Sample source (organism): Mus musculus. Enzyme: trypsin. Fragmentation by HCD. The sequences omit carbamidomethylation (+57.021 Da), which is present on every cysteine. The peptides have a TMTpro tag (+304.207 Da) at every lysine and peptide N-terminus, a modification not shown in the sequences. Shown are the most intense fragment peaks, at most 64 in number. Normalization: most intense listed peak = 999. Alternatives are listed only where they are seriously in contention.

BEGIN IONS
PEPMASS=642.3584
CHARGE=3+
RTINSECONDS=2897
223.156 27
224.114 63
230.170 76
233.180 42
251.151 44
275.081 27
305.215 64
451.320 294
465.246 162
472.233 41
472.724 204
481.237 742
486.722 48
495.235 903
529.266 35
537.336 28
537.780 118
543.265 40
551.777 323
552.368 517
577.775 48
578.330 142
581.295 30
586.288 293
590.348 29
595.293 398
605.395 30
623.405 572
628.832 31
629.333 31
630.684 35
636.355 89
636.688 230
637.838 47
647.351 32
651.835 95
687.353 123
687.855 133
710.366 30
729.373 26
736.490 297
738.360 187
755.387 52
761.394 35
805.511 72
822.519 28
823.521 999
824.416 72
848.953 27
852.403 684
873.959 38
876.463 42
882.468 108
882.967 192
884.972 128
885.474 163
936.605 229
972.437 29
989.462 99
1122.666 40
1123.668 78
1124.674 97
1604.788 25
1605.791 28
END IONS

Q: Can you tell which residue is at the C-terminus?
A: The residue is lysine (K).

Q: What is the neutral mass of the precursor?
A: Taking the proton mass 1.00728 off the m/z and then multiplying by 3 gives 1924.053 Da.

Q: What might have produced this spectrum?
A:
1. CICNHLSLATK	near certain, 99%

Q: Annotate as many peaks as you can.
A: int(HL-CO) 223.156 | int(HL) 251.151 | int(CN) 275.081 | cleaved tag 305.215 | y1 451.320 | b1 465.246 | b5-NH3^2+ 486.722 | b5^2+ 495.235 | y7^2+ 537.336 | b6-NH3^2+ 543.265 | b6^2+ 551.777 | y2 552.368 | b2 578.330 | b7-H2O^2+ 586.288 | b7^2+ 595.293 | y3-H2O 605.395 | y3 623.405 | parent-H2O^3+ 636.355 | parent-NH3^3+ 636.688 | b8^2+ 651.835 | b9^2+ 687.353 | b9^2+ M+1 687.855 | a3 710.366 | y4 736.490 | b3 738.360 | y5-H2O 805.511 | y5 823.521 | b4 852.403 | y6 936.605 | b5-NH3 972.437 | b5 989.462

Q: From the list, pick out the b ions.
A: b1, b2, b3, b4, b5, b6, b7, b8 and b9.

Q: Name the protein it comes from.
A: Secernin-1 (Scrn1, Q9CZC8), residues 186 to 196.

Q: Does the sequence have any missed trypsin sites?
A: It has none.

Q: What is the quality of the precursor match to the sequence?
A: Calculated m/z 642.3579 implies an error of +0.7 ppm.